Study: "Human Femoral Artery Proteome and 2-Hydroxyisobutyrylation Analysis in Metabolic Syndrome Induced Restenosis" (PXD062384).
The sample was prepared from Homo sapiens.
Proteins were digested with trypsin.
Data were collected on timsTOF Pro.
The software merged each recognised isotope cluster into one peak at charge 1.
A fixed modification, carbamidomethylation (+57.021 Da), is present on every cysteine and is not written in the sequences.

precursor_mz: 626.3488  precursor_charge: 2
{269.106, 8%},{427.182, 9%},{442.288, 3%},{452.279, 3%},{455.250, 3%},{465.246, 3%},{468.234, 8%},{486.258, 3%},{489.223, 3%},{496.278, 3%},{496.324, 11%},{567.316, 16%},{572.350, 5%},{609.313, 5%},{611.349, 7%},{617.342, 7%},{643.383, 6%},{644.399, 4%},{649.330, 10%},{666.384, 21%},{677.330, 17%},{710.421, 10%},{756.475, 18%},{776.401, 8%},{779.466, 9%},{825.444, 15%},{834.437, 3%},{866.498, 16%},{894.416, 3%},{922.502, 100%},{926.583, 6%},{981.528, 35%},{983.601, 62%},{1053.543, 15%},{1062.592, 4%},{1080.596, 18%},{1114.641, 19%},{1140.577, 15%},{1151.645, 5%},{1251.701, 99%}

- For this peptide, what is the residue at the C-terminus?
  R (arginine).

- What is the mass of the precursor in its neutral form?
  A neutral mass of 1250.683 Da follows from (m/z − 1.00728) × 2.

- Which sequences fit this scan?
  HMGGILAVANIR
Certainty: very likely
Runners-up: -

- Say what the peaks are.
  precursor (1251.70) | y10 (983.60) | y11 (1114.64) | y7 (756.48) | b2 (269.11) | precursor-H2O^2 (617.34) | y9 (926.58) | y6 (643.38) | b6 (609.31) | y5 (572.35)

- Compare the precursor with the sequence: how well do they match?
  The m/z calculates to 626.3532, so the error is -7.0 ppm.

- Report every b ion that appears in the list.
  b2 and b6.

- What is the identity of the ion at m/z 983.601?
  Identity of m/z 983.601: y10 - the last 10 residues (GGILAVANIR), charge 1+.

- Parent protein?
  Prolyl endopeptidase (PREP, P48147), residues 494 to 505.